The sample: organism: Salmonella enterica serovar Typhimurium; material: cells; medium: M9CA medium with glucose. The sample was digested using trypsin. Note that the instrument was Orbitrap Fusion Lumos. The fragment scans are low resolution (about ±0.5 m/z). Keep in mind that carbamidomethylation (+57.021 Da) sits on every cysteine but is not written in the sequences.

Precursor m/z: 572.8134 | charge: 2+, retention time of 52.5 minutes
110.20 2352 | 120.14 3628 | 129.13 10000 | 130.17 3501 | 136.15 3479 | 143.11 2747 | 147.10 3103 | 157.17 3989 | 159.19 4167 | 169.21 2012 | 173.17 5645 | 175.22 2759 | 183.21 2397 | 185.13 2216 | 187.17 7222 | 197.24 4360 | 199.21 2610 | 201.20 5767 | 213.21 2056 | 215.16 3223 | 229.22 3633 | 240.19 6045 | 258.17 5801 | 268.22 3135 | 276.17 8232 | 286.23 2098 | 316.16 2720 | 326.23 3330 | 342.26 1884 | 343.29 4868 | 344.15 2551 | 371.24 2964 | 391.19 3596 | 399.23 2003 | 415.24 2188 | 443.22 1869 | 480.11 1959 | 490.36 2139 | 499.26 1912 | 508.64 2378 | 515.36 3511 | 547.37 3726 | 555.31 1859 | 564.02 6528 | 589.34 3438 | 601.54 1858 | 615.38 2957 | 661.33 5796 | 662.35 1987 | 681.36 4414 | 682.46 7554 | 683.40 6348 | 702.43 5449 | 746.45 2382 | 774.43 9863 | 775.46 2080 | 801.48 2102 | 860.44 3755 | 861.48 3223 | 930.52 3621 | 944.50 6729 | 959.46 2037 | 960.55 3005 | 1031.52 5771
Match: LSGILNGVDEK (very strong, 99%)
Mass error: -1.1 ppm | Intensity explained: 42%
Fragment assignments:
110.20 2352 = n/a | 120.14 3628 = n/a | 129.13 10000 = y1-H2O+ | 130.17 3501 = n/a | 136.15 3479 = n/a | 143.11 2747 = n/a | 147.10 3103 = y1+ | 157.17 3989 = n/a | 159.19 4167 = n/a | 169.21 2012 = n/a | 173.17 5645 = a2+ | 175.22 2759 = n/a | 183.21 2397 = b2-H2O+ | 185.13 2216 = n/a | 187.17 7222 = n/a | 197.24 4360 = n/a | 199.21 2610 = n/a | 201.20 5767 = b2+ | 213.21 2056 = n/a | 215.16 3223 = n/a | 229.22 3633 = n/a | 240.19 6045 = b3-H2O+ | 258.17 5801 = b3+ | 268.22 3135 = n/a | 276.17 8232 = y2+ | 286.23 2098 = n/a | 316.16 2720 = n/a | 326.23 3330 = n/a | 342.26 1884 = n/a | 343.29 4868 = a4+ | 344.15 2551 = n/a | 371.24 2964 = b4+ | 391.19 3596 = y3+ | 399.23 2003 = n/a | 415.24 2188 = n/a | 443.22 1869 = n/a | 480.11 1959 = n/a | 490.36 2139 = y4+ | 499.26 1912 = n/a | 508.64 2378 = n/a | 515.36 3511 = n/a | 547.37 3726 = y5+ | 555.31 1859 = n/a | 564.02 6528 = precursor-H2O++ | 589.34 3438 = n/a | 601.54 1858 = n/a | 615.38 2957 = n/a | 661.33 5796 = y6+ | 662.35 1987 = y6+ 13C | 681.36 4414 = n/a | 682.46 7554 = n/a | 683.40 6348 = n/a | 702.43 5449 = n/a | 746.45 2382 = n/a | 774.43 9863 = y7+ | 775.46 2080 = y7+ 13C | 801.48 2102 = n/a | 860.44 3755 = n/a | 861.48 3223 = n/a | 930.52 3621 = n/a | 944.50 6729 = y9+ | 959.46 2037 = n/a | 960.55 3005 = n/a | 1031.52 5771 = y10+